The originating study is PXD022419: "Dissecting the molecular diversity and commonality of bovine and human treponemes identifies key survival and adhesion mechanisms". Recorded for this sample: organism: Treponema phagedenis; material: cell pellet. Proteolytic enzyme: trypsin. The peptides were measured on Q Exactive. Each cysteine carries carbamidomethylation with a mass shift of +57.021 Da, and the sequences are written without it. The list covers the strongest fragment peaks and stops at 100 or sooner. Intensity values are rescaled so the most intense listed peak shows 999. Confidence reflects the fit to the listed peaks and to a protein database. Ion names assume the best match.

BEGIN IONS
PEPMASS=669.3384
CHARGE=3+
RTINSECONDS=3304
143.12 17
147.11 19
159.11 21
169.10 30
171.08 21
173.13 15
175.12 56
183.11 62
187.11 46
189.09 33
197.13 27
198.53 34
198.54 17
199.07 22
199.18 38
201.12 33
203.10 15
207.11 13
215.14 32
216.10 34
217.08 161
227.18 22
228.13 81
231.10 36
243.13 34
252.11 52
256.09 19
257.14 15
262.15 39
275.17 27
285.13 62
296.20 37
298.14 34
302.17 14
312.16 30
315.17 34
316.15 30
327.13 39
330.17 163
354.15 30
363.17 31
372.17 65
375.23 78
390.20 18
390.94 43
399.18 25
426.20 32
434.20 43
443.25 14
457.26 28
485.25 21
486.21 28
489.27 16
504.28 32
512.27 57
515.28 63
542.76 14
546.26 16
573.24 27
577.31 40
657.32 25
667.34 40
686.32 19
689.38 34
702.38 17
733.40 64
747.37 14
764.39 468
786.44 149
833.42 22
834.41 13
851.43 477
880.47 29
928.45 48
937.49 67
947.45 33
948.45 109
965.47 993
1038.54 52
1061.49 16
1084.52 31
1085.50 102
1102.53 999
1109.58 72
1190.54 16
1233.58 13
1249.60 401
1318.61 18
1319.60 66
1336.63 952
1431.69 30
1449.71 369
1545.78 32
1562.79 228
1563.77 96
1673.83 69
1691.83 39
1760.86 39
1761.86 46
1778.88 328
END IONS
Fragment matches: 1102.53 [y9+], 965.47 [y8+], 1336.63 [y11+], 851.43 [y7+], 764.39 [y6+], 1249.60 [y10+], 1449.71 [y12+], 1778.88 [y15+], 1562.79 [y13+], 330.17 [int. SEI], 217.08 [int. SE], 948.45 [y8-NH3+], 1085.50 [y9-NH3+], 228.13 [b3+], 375.23 [y3+], 1673.83 [y14-H2O+], 1319.60 [y11-NH3+], 372.17 [int. SFH], 285.13 [int. FH], 183.11 [int. IS-H2O], 512.27 [b10-H2O++], 175.12 [y1+], 252.11 [int. HN], 1761.86 [y15-NH3+], 187.11 [int. VS], 667.34 [y5+], 1691.83 [y14+], 1760.86 [y15-H2O+], 262.15 [y2+], 199.18 [int. II-CO], 243.13 [int. EI], 315.17 [b4+], 298.14 [int. VSE-H2O], 189.09 [int. SE-CO], 201.12 [int. IS], 947.45 [y8-H2O+], 504.28 [y4+], 426.20 [b5-H2O+], 215.14 [int. EI-CO], 1545.78 [y13-NH3+], 1084.52 [y9-H2O+], 316.15 [int. VSE], 1431.69 [y12-H2O+], 169.10 [int. VS-H2O], 312.16 [int. SEI-H2O], 354.15 [int. SFH-H2O], 486.21 [int. SFHN], 227.18 [int. II], 199.07 [int. SE-H2O], 833.42 [y7-H2O+], 485.25 [int. ISFH], 159.11 [int. VS-CO], 1318.61 [y11-H2O+], 257.14 [int. FH-CO], 173.13 [int. IS-CO], 443.25 [int. SEII], 747.37 [y6-NH3+], 542.76 [y9-H2O++]
Best match: GAVSEIISFHNSPYELSR - 99%
Theoretical neutral mass: 2004.9905 Da
Mass error: +1.4 ppm
Intensity explained: 84%
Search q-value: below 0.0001
Order taken from the database: G1-V3